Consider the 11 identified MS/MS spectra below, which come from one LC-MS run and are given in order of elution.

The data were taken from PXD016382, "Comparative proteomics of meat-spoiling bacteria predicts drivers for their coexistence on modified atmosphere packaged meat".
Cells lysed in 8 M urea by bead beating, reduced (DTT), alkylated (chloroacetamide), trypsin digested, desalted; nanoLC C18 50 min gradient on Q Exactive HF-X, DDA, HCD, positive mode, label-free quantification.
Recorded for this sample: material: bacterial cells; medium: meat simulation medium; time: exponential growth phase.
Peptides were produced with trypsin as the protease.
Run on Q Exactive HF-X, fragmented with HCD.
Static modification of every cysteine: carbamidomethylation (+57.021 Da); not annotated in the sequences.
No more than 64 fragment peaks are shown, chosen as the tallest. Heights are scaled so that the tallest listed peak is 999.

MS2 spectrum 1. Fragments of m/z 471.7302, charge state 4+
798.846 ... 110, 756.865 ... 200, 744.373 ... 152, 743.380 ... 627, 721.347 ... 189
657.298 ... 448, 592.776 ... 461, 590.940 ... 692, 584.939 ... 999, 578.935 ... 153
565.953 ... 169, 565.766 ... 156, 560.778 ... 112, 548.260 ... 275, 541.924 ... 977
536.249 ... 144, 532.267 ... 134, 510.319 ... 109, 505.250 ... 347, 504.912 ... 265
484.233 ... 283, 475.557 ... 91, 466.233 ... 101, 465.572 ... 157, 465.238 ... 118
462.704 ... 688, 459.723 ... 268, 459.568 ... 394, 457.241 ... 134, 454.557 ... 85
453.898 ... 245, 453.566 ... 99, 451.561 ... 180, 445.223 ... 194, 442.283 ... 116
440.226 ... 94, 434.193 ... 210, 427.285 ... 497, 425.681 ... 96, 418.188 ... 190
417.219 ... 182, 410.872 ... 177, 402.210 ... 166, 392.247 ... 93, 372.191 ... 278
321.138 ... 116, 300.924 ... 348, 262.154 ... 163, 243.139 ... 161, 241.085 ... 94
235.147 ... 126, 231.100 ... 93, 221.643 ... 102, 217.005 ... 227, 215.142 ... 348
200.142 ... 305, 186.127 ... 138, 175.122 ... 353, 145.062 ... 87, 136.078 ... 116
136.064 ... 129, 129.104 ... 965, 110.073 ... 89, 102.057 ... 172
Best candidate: IEEAKEHEDRDEIDR
Estimated confidence: 0.99
Runners-up: -
Chemical formula: C76H122N24O32
Calculated mass: 1882.8657 Da
Order not shown by the fragments: H7-E8, R10-D14
Fragment annotation: [(590.940, "y14+++"), (592.776, "y9++"), (657.298, "y10++"), (175.122, "y1"), (215.142, "a2"), (505.250, "y12+++ 13C"), (459.723, "y7++"), (504.912, "y12+++"), (756.865, "y12++"), (721.347, "y11++"), (102.057, "immonium E"), (402.210, "y6++"), (243.139, "b2"), (110.073, "immonium H")]

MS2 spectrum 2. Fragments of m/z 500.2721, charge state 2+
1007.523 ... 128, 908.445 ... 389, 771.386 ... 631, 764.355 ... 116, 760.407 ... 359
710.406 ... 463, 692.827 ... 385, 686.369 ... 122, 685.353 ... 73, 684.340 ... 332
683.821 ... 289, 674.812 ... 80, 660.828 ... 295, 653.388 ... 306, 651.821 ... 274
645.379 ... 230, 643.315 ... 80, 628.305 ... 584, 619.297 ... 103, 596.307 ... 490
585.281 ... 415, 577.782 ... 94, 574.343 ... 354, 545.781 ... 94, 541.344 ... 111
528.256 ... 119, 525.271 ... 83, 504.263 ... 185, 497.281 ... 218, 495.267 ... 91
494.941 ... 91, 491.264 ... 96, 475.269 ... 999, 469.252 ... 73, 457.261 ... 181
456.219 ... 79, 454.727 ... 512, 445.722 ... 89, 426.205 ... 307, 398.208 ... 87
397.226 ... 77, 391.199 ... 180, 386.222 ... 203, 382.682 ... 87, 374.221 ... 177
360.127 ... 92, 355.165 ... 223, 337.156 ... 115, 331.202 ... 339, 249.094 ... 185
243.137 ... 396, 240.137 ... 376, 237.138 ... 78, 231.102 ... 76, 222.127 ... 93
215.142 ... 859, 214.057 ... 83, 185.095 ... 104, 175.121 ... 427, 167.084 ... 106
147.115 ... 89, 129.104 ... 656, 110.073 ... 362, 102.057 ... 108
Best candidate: (pyro)-QKDAVTAQR
Estimated confidence: 0.99
Runners-up: -
Chemical formula: C41H70N14O15
Calculated mass: 998.5145 Da
Order not shown by the fragments: Q1-K2, A7-Q8
Fragment annotation: [(475.269, "y4"), (175.121, "y1"), (240.137, "b2"), (760.407, "y7"), (574.343, "y5"), (426.205, "b4"), (645.379, "y6"), (355.165, "b3"), (497.281, "a5"), (457.261, "y4-H2O"), (374.221, "y3"), (337.156, "b3-H2O"), (491.264, "precursor-H2O++"), (222.127, "b2-H2O"), (398.208, "a4"), (525.271, "b5")]
Apparently also in the isolation window: IETM(ox)VHSVGHSER, 3+, precursor 499.92. Ions: b2 243.137, y3 391.199, y4 528.256, y5 585.281, y7 771.386, y8 908.445, y9 1007.523

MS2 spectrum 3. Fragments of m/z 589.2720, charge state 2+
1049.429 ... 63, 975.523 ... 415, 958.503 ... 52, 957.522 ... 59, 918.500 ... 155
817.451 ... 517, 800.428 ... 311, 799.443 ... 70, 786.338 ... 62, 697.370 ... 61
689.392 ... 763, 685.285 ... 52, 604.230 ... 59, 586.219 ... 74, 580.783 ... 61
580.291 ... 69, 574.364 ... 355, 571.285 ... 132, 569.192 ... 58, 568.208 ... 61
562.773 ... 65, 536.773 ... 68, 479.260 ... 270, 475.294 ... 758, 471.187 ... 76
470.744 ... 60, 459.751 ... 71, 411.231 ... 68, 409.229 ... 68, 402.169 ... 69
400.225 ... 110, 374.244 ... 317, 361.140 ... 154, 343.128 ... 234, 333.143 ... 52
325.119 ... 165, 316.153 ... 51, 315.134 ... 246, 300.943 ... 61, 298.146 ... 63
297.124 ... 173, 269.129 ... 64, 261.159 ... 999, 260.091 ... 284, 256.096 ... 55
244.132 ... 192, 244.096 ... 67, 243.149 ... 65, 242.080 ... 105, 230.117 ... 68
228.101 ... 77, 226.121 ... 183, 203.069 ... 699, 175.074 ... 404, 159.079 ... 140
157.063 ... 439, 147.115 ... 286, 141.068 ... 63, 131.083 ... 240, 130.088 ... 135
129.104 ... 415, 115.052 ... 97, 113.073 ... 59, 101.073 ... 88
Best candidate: KDEYSNMYK
Estimated confidence: 0.90
Runners-up: -
Chemical formula: C51H76N12O18S
Calculated mass: 1176.5121 Da
Order not shown by the fragments: E3-Y8
Fragment annotation: [(147.115, "y1"), (244.132, "b2"), (226.121, "b2-H2O"), (130.088, "y1-NH3"), (1049.429, "y8")]

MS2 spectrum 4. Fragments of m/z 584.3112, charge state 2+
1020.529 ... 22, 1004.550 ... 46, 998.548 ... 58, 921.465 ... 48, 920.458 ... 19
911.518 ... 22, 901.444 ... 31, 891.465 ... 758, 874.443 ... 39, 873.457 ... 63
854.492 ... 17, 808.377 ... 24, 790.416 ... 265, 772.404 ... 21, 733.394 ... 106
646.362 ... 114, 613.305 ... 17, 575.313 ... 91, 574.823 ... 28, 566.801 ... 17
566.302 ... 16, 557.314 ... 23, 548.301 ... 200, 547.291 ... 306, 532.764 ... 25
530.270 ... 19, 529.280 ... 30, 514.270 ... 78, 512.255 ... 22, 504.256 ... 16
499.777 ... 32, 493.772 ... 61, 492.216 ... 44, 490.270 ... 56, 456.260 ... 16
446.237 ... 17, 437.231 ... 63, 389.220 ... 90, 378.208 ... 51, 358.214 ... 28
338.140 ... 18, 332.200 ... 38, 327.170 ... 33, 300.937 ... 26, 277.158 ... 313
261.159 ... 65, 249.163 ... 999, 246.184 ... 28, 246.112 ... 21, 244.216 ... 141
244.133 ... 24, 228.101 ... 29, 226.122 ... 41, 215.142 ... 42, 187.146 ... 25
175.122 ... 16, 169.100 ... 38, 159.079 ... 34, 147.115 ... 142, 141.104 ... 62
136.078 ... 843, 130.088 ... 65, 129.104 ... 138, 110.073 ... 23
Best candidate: YLTGSVGTGANK
Estimated confidence: 0.99
Runners-up: -
Chemical formula: C50H82N14O18
Calculated mass: 1166.5932 Da
Order not shown by the fragments: none
Fragment annotation: [(249.163, "a2"), (136.078, "immonium Y"), (891.465, "y10"), (277.158, "b2"), (547.291, "y6"), (790.416, "y9"), (147.115, "y1"), (129.104, "y1-H2O"), (646.362, "y7"), (733.394, "y8"), (389.220, "y4"), (130.088, "y1-NH3"), (261.159, "y2"), (873.457, "y10-H2O"), (437.231, "y10-H2O++"), (493.772, "y11-H2O++"), (490.270, "y5"), (378.208, "b3"), (1004.550, "y11"), (215.142, "internal LT"), (874.443, "y10-NH3"), (332.200, "y3"), (159.079, "internal TG"), (529.280, "y6-H2O"), (228.101, "internal TGS-H2O"), (187.146, "internal LT-CO"), (244.133, "y2-NH3"), (772.404, "y9-H2O"), (246.112, "internal TGS"), (446.237, "y10++"), (504.256, "b5-H2O")]

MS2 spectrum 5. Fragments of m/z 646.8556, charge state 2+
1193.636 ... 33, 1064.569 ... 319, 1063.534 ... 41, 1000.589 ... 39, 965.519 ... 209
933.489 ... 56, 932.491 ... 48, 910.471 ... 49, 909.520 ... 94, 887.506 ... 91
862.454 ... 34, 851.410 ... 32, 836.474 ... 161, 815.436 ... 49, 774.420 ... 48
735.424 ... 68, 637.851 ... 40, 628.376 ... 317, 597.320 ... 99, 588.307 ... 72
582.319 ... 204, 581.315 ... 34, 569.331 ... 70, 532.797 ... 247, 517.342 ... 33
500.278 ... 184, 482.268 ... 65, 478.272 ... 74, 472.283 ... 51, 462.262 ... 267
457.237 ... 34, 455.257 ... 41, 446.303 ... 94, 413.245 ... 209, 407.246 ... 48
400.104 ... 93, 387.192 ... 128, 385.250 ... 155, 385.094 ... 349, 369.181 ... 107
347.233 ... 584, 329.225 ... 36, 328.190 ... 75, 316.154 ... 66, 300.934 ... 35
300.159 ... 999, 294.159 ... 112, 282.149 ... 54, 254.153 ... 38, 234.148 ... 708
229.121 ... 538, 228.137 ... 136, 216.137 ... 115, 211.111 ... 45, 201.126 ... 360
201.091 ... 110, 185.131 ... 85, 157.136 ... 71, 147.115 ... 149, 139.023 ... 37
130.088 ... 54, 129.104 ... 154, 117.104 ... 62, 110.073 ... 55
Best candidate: VEVETTRPFSK
Estimated confidence: 0.99
Runners-up: -
Chemical formula: C57H93N15O19
Calculated mass: 1291.6772 Da
Order not shown by the fragments: T6-R7, P8-F9
Fragment annotation: [(234.148, "y2"), (229.121, "b2"), (201.126, "a2"), (532.797, "y9++"), (965.519, "y8"), (836.474, "y7"), (129.104, "y1-H2O"), (147.115, "y1"), (216.137, "y2-H2O"), (597.320, "y10++"), (328.190, "b3"), (478.272, "y4"), (735.424, "y6"), (130.088, "y1-NH3"), (815.436, "b7"), (211.111, "b2-H2O"), (637.851, "precursor-H2O++"), (457.237, "b4"), (1193.636, "y10")]
Apparently also in the isolation window: VGHIINVASQAGK, 2+, precursor 647.38. Ions: b3 294.159, b4 407.246, y8 774.420, y9 887.506, y10 1000.589

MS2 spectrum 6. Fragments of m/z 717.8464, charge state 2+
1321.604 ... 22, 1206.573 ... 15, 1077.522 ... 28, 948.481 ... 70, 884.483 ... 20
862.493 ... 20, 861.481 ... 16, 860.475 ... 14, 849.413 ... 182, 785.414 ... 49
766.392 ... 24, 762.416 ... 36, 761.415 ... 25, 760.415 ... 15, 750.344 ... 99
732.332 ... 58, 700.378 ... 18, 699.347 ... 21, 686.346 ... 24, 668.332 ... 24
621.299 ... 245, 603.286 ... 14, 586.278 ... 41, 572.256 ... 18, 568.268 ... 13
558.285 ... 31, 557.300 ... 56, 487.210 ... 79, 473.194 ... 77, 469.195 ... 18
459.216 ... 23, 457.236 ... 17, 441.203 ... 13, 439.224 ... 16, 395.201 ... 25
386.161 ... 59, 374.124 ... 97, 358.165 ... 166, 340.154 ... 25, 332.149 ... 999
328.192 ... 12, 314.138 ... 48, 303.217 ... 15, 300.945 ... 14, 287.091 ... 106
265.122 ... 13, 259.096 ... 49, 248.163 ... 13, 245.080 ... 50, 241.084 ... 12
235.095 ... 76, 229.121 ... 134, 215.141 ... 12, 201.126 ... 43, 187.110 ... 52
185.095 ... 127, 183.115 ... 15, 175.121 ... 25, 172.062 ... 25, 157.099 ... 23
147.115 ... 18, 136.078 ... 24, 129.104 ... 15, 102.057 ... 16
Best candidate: IDEEVVEPEM(ox)TK
Estimated confidence: 0.99
Runners-up: -
Chemical formula: C60H99N13O25S
Calculated mass: 1433.6596 Da
Order not shown by the fragments: P8-E9
Fragment annotation: [(621.299, "y5"), (849.413, "y7"), (358.165, "b3"), (229.121, "b2"), (750.344, "y6"), (374.124, "internal DEE"), (487.210, "b4"), (473.194, "internal DEEV"), (948.481, "y8"), (732.332, "y6-H2O"), (557.300, "y5-CH4SO"), (785.414, "y7-CH4SO"), (201.126, "a2"), (586.278, "b5"), (558.285, "a5"), (1077.522, "y9"), (395.201, "y3"), (340.154, "b3-H2O"), (686.346, "y6-CH4SO"), (459.216, "a4"), (1321.604, "y11"), (884.483, "y8-CH4SO"), (469.195, "b4-H2O"), (147.115, "y1"), (457.236, "internal EEVV"), (102.057, "immonium E"), (129.104, "y1-H2O"), (1206.573, "y10"), (603.286, "y5-H2O"), (248.163, "y2"), (568.268, "b5-H2O"), (328.192, "internal EVV")]

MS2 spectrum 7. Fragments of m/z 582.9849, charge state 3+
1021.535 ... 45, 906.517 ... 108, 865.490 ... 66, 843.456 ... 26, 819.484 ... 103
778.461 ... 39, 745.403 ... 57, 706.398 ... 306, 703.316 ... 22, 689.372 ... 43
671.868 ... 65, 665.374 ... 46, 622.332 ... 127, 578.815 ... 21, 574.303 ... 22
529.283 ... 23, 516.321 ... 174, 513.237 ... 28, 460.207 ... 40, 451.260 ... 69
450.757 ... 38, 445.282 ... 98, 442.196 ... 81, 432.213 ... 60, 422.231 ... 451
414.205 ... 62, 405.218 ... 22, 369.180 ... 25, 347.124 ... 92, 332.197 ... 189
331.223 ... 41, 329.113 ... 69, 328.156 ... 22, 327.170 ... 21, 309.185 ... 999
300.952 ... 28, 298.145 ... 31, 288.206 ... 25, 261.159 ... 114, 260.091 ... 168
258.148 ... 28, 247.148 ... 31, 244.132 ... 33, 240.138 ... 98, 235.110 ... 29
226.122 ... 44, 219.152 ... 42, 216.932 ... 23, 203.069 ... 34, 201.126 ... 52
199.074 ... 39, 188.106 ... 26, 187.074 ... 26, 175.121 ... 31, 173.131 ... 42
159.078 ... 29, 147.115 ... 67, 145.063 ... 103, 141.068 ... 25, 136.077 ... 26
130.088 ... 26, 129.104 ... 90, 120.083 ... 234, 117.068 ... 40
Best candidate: GTVFVSVVDPGVGSDRR
Estimated confidence: 0.99
Runners-up: -
Chemical formula: C75H123N23O25
Calculated mass: 1745.9060 Da
Order not shown by the fragments: G1-T2, V8-D9, P10-G11, V12-D15
Fragment annotation: [(422.231, "y8++"), (120.083, "immonium F"), (260.091, "internal GSD"), (622.332, "y12++"), (240.138, "b3-H2O"), (671.868, "y13++"), (745.403, "y14++"), (226.122, "internal VGS-H2O"), (689.372, "y6"), (331.223, "y2"), (244.132, "internal VGS"), (175.121, "y1"), (159.078, "b2"), (513.237, "internal PGVGSD"), (258.148, "b3"), (843.456, "y8"), (141.068, "b2-H2O"), (369.180, "internal VDPG"), (529.283, "y10++"), (405.218, "b4"), (578.815, "y11++")]

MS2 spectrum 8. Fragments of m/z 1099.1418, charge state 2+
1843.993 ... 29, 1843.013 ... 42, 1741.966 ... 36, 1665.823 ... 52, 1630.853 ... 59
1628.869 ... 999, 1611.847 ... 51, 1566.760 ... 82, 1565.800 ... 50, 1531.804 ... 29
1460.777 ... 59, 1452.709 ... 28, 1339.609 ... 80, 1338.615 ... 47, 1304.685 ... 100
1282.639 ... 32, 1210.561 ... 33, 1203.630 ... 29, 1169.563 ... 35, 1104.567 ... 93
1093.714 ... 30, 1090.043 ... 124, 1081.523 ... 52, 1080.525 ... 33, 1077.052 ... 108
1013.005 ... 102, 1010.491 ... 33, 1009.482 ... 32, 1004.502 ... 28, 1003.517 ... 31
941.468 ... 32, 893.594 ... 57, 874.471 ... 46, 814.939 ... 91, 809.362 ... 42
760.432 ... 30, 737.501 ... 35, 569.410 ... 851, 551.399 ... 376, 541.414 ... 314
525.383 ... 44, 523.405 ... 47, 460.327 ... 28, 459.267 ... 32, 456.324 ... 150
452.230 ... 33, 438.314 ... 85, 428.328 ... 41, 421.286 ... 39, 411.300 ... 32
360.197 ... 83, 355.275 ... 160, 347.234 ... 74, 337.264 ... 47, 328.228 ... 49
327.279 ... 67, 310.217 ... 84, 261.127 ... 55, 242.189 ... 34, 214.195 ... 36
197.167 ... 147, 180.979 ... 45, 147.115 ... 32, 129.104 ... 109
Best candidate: KIITIPAGVTVTENGNEITVK
Estimated confidence: 0.99
Runners-up: -
Chemical formula: C97H169N25O32
Calculated mass: 2196.2365 Da
Order not shown by the fragments: K1-I2, G8-V9, G15-I18, T19-V20
Fragment annotation: [(1628.869, "y16"), (569.410, "b5"), (551.399, "b5-H2O"), (541.414, "a5"), (355.275, "b3"), (456.324, "b4"), (129.104, "y1-H2O"), (1304.685, "y12"), (1104.567, "y10"), (814.939, "y16++"), (438.314, "b4-H2O"), (310.217, "internal IIT-H2O"), (347.234, "y3"), (327.279, "a3"), (1460.777, "y14"), (893.594, "b9"), (1611.847, "y16-NH3"), (328.228, "internal IIT"), (337.264, "b3-H2O"), (874.471, "y8"), (1843.013, "y18"), (428.328, "a4"), (214.195, "a2"), (1741.966, "y17"), (737.501, "b7"), (242.189, "b2"), (147.115, "y1"), (1003.517, "y9"), (1093.714, "b11"), (760.432, "y7"), (1531.804, "y15"), (1203.630, "y11")]

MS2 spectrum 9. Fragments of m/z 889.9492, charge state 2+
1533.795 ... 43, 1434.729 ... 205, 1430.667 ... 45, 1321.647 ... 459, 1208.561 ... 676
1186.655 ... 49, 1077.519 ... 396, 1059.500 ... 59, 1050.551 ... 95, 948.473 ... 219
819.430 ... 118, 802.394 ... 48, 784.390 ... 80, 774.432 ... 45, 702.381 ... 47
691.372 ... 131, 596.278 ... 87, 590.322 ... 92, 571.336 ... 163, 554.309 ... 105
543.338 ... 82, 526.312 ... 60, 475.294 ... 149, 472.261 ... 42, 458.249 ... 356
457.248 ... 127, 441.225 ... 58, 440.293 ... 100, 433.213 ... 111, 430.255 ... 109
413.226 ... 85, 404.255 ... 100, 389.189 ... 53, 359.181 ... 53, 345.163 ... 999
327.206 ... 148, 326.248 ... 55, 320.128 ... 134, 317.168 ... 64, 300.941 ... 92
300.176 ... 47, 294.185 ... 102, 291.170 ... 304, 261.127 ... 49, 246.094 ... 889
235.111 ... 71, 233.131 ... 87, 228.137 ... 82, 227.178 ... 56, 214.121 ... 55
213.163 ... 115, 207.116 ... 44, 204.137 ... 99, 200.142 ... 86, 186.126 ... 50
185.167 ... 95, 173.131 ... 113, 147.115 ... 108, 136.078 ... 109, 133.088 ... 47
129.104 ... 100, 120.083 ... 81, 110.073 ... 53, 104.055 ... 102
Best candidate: MNVLLMEEQTDALSGK
Estimated confidence: 0.99
Runners-up: -
Chemical formula: C74H127N19O27S2
Calculated mass: 1777.8590 Da
Order not shown by the fragments: M1-N2
Fragment annotation: [(345.163, "b3"), (246.094, "b2"), (1208.561, "y11"), (1321.647, "y12"), (1077.519, "y10"), (458.249, "b4"), (291.170, "y3"), (948.473, "y9"), (1434.729, "y13"), (571.336, "b5"), (475.294, "y5"), (327.206, "internal NVL"), (691.372, "y7"), (819.430, "y8"), (213.163, "internal VL"), (430.255, "a4"), (147.115, "y1"), (554.309, "b5-NH3"), (104.055, "immonium M"), (440.293, "internal NVLL"), (129.104, "y1-H2O"), (404.255, "y4"), (204.137, "y2"), (185.167, "internal VL-CO"), (590.322, "y6"), (543.338, "a5"), (317.168, "a3"), (1059.500, "y10-H2O"), (441.225, "b4-NH3"), (227.178, "internal LL"), (326.248, "internal VLL"), (214.121, "internal NV"), (186.126, "y2-H2O"), (702.381, "b6"), (1533.795, "y14")]

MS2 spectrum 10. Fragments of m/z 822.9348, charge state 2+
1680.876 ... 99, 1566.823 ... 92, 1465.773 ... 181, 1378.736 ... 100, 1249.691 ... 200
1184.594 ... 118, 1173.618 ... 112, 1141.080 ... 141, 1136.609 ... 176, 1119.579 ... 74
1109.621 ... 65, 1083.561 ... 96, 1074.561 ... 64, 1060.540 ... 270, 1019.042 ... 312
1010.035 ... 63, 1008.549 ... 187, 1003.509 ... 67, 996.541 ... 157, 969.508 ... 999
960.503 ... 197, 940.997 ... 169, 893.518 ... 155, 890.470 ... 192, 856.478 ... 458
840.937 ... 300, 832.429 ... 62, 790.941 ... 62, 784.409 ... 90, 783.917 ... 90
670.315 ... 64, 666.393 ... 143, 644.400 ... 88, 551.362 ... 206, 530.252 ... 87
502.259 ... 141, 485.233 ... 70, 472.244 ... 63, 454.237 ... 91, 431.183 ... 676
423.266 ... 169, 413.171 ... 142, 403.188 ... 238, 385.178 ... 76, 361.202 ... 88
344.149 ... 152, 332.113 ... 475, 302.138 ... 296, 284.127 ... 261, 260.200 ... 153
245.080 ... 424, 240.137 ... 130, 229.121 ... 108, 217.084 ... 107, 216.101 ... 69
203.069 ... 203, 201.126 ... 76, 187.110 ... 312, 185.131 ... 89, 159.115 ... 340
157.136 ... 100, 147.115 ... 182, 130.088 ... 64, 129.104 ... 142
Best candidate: ALGTELGM(ox)PDALVWR
Estimated confidence: 0.90
Runners-up: -
Chemical formula: C73H117N19O22S
Calculated mass: 1643.8341 Da
Order not shown by the fragments: A1-L2, G3-E5, P9-D10, A11-V13, W14-R15
Fragment annotation: [(856.478, "y7"), (1060.540, "y9"), (996.541, "y9-CH4SO"), (502.259, "y8++"), (1173.618, "y10"), (157.136, "a2"), (454.237, "b5-H2O"), (185.131, "b2"), (361.202, "y2"), (644.400, "y5"), (1003.509, "y8"), (1109.621, "y10-CH4SO"), (472.244, "b5")]

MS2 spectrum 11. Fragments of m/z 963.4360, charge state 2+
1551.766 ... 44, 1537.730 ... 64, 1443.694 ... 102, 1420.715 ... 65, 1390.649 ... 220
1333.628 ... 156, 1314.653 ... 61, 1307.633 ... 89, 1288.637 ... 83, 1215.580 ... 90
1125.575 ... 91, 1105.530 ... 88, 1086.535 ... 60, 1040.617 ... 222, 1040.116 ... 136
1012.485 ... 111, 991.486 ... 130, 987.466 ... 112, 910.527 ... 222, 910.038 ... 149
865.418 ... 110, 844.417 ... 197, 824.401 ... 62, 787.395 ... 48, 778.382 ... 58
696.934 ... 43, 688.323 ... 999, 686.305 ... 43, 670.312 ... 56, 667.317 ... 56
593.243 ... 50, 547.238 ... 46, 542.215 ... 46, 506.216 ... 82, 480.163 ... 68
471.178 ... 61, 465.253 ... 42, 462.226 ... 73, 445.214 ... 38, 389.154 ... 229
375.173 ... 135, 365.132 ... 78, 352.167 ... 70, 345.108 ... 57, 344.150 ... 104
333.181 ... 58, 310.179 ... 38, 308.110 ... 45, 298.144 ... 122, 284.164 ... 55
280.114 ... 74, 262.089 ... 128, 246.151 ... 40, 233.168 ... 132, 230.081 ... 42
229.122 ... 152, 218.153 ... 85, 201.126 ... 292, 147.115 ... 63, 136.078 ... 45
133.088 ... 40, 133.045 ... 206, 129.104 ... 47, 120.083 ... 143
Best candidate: DICFGPMNFGVPEEDAK
Estimated confidence: 0.99
Runners-up: -
Chemical formula: C84H124N20O28S2
Calculated mass: 1924.8335 Da
Order not shown by the fragments: D1-I2, P6-M7, P12-E13
Fragment annotation: [(688.323, "y6"), (201.126, "a2"), (389.154, "b3"), (1390.649, "y13"), (133.045, "immonium C(cam)"), (844.417, "y8"), (1333.628, "y12"), (229.122, "b2"), (120.083, "immonium F"), (991.486, "y9"), (1105.530, "y10"), (218.153, "y2"), (365.132, "internal CFG"), (280.114, "internal CF-CO"), (462.226, "y4"), (1537.730, "y14"), (147.115, "y1"), (471.178, "internal PEED"), (333.181, "y3"), (667.317, "y12++"), (670.312, "y6-H2O"), (593.243, "b5"), (787.395, "y7"), (129.104, "y1-H2O"), (547.238, "internal PMNFG"), (542.215, "internal PEEDA"), (308.110, "internal CF")]
Apparently also in the isolation window: GNPTIEVEVYTESGAFGR, 2+, precursor 963.48. Ions: y8 824.401, y9 987.466, y10 1086.535, y11 1215.580, y12 1314.653, y13 1443.694